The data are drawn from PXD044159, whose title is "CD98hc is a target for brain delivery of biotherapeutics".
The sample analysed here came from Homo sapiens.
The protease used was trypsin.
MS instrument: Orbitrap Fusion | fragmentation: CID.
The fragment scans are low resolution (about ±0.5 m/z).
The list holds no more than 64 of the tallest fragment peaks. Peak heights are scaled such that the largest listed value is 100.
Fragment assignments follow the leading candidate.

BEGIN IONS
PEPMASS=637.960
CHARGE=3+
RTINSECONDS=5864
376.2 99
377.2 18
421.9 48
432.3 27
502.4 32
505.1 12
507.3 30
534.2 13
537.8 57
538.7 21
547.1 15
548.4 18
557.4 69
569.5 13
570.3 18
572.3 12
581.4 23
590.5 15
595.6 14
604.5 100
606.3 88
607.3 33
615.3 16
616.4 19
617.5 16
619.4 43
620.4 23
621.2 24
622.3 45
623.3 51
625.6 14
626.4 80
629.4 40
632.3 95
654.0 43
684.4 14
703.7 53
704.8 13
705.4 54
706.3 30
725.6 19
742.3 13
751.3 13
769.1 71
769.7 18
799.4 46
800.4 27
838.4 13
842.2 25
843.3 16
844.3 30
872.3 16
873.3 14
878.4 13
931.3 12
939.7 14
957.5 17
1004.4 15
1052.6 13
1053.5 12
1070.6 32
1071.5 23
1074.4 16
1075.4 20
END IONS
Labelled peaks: [(376.2, "y1 +K(tmt)"), (507.3, "y2 +M"), (622.3, "y3 +D"), (751.3, "y4 +E"), (838.4, "y5 +S"), (872.3, "b5"), (502.4, "b6^2+ +M"), (1074.4, "b7 +A"), (537.8, "b7^2+"), (581.4, "b8^2+ +S"), (703.7, "b10^2+ +ED"), (769.1, "b11^2+ +M"), (632.3, "precursor-18^3+"), (377.2, "y1 M+1")]
Plausible peptides: {"(tmt)-C(cam)YDGFMASEDMK(tmt)": "99%"}
Mods: a TMT 6/10/11-plex tag on the N-terminus, carbamidomethylation on C1 and a TMT 6/10/11-plex tag on K12 | Elemental formula: C76[13C]8H128N16[15N]2O26S3 | Matched intensity: 30% | Taxon: Homo sapiens | Neutral mass: 1910.858 Da | Peptide ends: one end was not made by the enzyme | Residues whose order the peaks leave open: C1-F5